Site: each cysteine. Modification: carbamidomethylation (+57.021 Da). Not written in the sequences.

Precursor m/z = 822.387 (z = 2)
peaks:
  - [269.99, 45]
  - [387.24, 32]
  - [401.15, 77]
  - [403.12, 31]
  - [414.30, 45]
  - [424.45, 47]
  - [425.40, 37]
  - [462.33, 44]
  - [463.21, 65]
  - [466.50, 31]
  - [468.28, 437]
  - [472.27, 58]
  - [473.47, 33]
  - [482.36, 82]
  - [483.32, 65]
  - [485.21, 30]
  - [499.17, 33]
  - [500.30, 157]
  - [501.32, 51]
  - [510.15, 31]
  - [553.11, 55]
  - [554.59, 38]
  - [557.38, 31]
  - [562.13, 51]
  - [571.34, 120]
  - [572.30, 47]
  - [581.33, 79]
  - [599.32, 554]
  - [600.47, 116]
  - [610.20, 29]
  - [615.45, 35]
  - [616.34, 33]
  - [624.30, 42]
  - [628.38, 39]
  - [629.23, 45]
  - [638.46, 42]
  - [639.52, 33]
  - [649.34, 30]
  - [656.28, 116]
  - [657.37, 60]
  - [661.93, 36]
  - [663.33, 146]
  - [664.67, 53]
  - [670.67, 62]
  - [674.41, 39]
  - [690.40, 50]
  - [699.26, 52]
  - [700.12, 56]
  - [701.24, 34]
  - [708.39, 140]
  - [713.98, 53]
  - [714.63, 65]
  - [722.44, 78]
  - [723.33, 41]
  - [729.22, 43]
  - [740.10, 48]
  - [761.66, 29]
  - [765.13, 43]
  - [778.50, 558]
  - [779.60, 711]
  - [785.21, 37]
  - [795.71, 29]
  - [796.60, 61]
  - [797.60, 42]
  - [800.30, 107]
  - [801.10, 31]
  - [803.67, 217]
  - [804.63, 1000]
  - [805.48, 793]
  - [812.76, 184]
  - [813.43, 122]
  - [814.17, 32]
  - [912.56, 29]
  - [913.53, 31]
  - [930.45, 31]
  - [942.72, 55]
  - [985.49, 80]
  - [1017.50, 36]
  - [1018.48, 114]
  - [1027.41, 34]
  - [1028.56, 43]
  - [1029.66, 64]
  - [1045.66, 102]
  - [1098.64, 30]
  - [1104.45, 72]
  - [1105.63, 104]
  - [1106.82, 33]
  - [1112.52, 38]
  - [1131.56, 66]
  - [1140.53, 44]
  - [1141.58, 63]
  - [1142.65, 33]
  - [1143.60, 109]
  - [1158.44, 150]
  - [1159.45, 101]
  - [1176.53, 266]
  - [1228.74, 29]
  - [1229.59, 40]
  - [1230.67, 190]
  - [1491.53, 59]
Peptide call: DLGQSNSDLDMPFAK(+6.02), very strong
Chemical formula: C63[13C]6H108N18O26S; Theoretical neutral mass: 1642.7604 Da; Protein: Liprin-beta-1 (Ppfibp1, Q8C8U0); Residues: 591-605; Protein's organism: Mus musculus; Neutral mass: 1642.759 Da
Explained peaks:
468.28 y4
599.32 y5
1029.66 y9
1143.60 y10
1230.67 y11
708.39 y13 2+
615.45 b6
930.45 b9
1045.66 b10
1176.53 b11
581.33 y5-H2O
800.30 b8-NH3
912.56 b9-H2O
913.53 b9-NH3
1027.41 b10-H2O
1028.56 b10-NH3
1158.44 b11-H2O
813.43 precursor-H2O 2+
600.47 y5 isotope
1159.45 b11-H2O isotope

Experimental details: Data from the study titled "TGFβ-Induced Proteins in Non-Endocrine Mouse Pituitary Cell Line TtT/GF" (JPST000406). Taxonomy: Mus musculus. The study asks which proteins are induced by TGFβ in the mouse pituitary cell line TtT/GF, which has folliculostellate and pericyte-like properties. SILAC was used: vehicle-treated cells in light medium were mixed with heavy-labelled cells treated with TGFβ or with the TGFβ receptor I inhibitor SB431542, in three experiments, with fractionated samples measured twice. Digestion protease: trypsin. The data come from LTQ Orbitrap. Fragment masses are of low resolution, good to about 0.5 m/z.